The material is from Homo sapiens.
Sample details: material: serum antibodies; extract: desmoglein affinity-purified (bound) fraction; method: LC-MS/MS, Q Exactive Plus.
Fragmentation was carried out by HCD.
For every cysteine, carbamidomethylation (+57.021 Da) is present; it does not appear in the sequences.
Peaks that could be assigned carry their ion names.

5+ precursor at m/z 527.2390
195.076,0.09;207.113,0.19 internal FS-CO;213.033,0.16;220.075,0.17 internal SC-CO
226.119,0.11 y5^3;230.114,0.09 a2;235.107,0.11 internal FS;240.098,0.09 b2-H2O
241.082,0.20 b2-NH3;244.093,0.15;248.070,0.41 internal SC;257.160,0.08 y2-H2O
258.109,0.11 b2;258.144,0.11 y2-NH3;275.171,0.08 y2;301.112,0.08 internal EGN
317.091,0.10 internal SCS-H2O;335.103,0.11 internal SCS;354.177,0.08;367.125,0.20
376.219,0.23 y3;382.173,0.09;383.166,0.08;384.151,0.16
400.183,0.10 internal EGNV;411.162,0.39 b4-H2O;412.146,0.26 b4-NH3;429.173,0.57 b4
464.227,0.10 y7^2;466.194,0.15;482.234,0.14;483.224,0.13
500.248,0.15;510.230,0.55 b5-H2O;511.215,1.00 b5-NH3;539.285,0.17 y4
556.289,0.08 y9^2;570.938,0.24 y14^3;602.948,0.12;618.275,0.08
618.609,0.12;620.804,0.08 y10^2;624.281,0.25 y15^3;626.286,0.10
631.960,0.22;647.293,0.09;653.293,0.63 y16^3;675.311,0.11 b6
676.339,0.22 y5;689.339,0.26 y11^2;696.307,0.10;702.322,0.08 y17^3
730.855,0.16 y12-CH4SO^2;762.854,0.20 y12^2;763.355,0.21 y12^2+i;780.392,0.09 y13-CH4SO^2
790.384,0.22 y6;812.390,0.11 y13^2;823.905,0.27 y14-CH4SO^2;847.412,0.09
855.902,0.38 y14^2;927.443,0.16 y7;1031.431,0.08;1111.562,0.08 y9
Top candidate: QEGNVFSCSVM[Oxidation]HEALHNHYTQK (prob. 0.99)
Mods: oxidation on M11; Molecular formula: C111H166N34O37S2; Calculated mass: 2631.1595 Da; Intensity explained: 78%; Protein's organism: Homo sapiens; Order taken from the database: Q1-E2, G3-N4, A14-L15, Q21-K22